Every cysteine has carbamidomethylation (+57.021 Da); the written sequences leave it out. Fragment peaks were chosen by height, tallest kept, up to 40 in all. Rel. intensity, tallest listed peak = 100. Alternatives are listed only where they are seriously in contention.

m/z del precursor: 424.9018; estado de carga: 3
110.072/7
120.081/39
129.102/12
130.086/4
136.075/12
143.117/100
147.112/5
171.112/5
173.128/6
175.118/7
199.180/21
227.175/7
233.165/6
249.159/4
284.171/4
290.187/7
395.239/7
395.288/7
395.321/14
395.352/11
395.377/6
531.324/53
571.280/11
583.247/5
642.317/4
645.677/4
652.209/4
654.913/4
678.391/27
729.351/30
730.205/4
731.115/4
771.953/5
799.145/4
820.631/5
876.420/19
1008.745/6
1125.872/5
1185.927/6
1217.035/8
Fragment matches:
a2	143.12
imm. F	120.08
y7	729.35
internal-LL-CO	199.18
y8	876.42
y1-H2O	129.10
y5	571.28
imm. H	110.07
internal-LL	227.18
b2	171.11
y1	147.11
y6	642.32
y2	284.17
y1-NH3	130.09
Match: GLLLFSAGETHK (very high, 99%)
Modifications: none | Formula: C58H93N15O17 | Theoretical neutral mass: 1271.6874 Da | Error: -3.0 ppm | Matched intensity: 54% | Cleavages seen: 7 of 11 | Neutral mass: 1271.684 Da | Order not fixed by the main ion series: G1-L2, G8-T10

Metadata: Sampled organism(s): Schistosoma mansoni. Sample conditions: material: esophageal fragment of adult worm; time: adult, 45 days after mouse infection. The proteins underwent trypsin digestion. The mass spectrometer used for acquisition was Q Exactive HF.